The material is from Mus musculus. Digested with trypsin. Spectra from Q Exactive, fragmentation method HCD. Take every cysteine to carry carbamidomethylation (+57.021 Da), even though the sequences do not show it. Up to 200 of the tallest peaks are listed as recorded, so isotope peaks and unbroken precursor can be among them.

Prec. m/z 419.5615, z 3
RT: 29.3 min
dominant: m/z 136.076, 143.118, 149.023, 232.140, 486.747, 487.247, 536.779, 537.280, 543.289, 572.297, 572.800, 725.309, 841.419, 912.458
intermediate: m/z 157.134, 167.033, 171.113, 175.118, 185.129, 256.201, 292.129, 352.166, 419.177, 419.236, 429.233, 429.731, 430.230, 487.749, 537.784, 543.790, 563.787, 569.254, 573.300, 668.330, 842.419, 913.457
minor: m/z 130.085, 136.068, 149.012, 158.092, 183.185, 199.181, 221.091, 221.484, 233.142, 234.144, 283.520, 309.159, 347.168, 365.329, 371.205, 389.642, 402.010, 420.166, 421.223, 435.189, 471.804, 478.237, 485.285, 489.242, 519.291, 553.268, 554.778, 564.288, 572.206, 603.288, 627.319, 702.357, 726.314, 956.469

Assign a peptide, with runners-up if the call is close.
1) IAVDRVNAADGR	99%

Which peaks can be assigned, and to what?
  143.118 int(AV-CO)
  157.134 a2
  158.092 y1-NH3
  171.113 int(AV)
  175.118 y1
  185.129 b2
  232.140 y2
  233.142 y2 iso1
  256.201 a3
  347.168 y3
  371.205 int(VDR)
  429.731 y8++
  430.230 y8++ iso1
  478.237 y9-H2O++
  489.242 y5
  536.779 y10++
  537.280 y10++ iso1
  537.784 y10++ iso2
  563.787 y11-NH3++
  564.288 y11-NH3++ iso1
  572.297 y11++
  572.800 y11++ iso1
  573.300 y11++ iso2
  603.288 y6
  702.357 y7